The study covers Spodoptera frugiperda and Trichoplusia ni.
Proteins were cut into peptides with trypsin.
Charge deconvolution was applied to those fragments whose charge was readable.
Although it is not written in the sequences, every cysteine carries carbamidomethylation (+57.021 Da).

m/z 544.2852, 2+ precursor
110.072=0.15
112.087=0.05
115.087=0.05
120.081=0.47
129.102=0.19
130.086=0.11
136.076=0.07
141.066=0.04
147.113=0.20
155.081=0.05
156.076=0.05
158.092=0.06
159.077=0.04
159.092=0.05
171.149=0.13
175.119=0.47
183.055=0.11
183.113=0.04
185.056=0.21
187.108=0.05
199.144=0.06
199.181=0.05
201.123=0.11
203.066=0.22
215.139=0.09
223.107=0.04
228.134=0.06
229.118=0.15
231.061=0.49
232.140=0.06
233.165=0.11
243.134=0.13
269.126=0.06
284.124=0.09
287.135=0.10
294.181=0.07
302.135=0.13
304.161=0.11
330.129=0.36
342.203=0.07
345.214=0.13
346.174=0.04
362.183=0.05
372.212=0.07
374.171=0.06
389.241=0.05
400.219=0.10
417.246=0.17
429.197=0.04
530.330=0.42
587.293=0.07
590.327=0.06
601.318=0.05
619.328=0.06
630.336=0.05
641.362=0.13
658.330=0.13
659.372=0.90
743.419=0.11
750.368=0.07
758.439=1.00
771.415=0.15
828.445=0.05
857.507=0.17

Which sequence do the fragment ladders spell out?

The precursor, m/z 544.2852 with charge state 2+, has neutral mass 1086.556 Da.

Take water plus a proton (19.018) as the start and read the y series from the C-terminus:
y1 175.119: +156.101 = R
y2 304.161: +129.042 = E
y3 417.246: +113.085 = L/I
y4 530.330: +113.084 = L/I
y5 659.372: +129.042 = E
y6 758.439: +99.067 = V
y7 857.507: +99.068 = V
Taking the last y ion from MH+ leaves 230.06 = possibly D + D

For the b series, read from the N-terminus and start from a proton (1.007):
b2 231.061: +230.054 = possibly D + D
b3 330.129: +99.068 = V
b4 429.197: +99.068 = V

Sequence with mass gaps: [230.054]VVELLER. Mass does not tell L from I, so L stands for either.

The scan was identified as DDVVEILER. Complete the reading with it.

230.054 = DD (calculated 230.054)
Peptide mass: 1086.556 Da (calculated).

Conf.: confident, 99%
Explained peaks:
112.087: imm R-NH3
158.092: y1-NH3
171.149: int VV-CO
175.119: y1
199.144: int VV
201.123: int VE-CO
203.066: a2
215.139: int EI-CO
229.118: int VE
231.061: b2
243.134: int EI
287.135: y2-NH3
302.135: a3
304.161: y2
330.129: b3
342.203: int VEI
400.219: y3-NH3
417.246: y3
429.197: b4
530.330: y4
641.362: y5-H2O
659.372: y5
758.439: y6
857.507: y7